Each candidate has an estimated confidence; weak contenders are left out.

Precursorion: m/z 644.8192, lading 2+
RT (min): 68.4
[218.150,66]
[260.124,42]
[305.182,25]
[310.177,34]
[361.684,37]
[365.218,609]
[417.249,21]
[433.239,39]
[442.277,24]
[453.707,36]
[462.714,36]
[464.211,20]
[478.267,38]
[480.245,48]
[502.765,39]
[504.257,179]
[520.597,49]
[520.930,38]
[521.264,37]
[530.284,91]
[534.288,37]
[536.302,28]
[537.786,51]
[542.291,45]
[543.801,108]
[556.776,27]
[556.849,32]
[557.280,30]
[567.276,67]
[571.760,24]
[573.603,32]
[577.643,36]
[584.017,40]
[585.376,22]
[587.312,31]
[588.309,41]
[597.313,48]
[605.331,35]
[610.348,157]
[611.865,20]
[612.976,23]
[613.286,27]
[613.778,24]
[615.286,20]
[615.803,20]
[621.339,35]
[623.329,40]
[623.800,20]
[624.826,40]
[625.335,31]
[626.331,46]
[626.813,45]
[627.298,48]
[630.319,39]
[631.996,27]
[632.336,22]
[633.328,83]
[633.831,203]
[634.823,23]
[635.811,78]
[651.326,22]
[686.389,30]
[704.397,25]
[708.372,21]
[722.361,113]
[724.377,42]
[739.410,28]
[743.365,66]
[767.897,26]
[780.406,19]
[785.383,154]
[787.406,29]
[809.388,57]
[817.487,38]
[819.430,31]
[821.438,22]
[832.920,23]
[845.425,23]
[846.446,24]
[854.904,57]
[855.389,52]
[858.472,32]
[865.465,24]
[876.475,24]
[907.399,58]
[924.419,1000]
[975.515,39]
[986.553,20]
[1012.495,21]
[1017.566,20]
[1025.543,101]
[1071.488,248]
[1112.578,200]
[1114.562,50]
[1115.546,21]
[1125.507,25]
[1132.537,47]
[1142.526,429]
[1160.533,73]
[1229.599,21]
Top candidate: RAFEFASDFAK 0.99
Formula: C60H85N15O17
Intensity explained: 50%
Bond coverage: 8 of 10
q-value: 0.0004
Precursor neutral mass: 1287.624 Da
Order not shown by the fragments: A2-E4
Peaks accounted for: y2 218.150, y3 365.218, y4 480.245, y5 567.276, y7 785.383, y10 1132.537, b4 504.257, b5 651.326, b6 722.361, b6^2 361.684, b7 809.388, b8 924.419, b8^2 462.714, b9 1071.488, b10 1142.526, b8-NH3 907.399, b8-H2O^2 453.707, b10-NH3 1125.507, a5 623.329, parent-H2O^2 635.811

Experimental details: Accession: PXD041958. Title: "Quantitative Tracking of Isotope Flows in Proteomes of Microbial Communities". Experimental condition: organism: acid mine drainage microbial community; material: biofilm; time: time point 0; setting: laboratory bioreactor, 40 °C, aerobic. Digestion of the proteins employed trypsin. Acquired on LTQ Orbitrap Velos with CID.